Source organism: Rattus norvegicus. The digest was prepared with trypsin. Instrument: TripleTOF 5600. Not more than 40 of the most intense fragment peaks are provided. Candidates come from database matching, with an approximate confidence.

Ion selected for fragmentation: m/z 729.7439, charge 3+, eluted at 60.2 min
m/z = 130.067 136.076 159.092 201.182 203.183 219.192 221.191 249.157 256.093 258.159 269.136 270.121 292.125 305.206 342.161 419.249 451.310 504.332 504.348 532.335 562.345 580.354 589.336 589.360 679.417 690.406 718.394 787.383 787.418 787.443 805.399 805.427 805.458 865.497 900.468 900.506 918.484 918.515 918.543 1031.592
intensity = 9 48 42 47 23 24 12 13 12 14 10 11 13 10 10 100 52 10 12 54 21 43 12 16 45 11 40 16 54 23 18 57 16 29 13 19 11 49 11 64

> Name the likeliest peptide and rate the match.
(itraq8)-NIGESILYQWVEK(itraq8) [99%]

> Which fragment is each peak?
419.249: b1 | 1031.592: b7 | 805.427: b5 | 787.418: b5-H2O | 532.335: b2 | 451.310: y1 | 918.515: b6 | 136.076: imm Y | 679.417: y3 | 580.354: y2 | 159.092: imm W | 718.394: b4 | 865.497: y4 | 562.345: y2-H2O | 900.506: b6-H2O | 589.360: b3 | 292.125: int. YQ | 504.348: a2

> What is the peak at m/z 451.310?
m/z 451.310 is labelled y1, which refers to the last residue (K), charge 1+.

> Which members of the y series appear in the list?
y1, y2, y3 and y4.

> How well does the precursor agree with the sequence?
A theoretical m/z of 729.7472 puts the error at -4.5 ppm.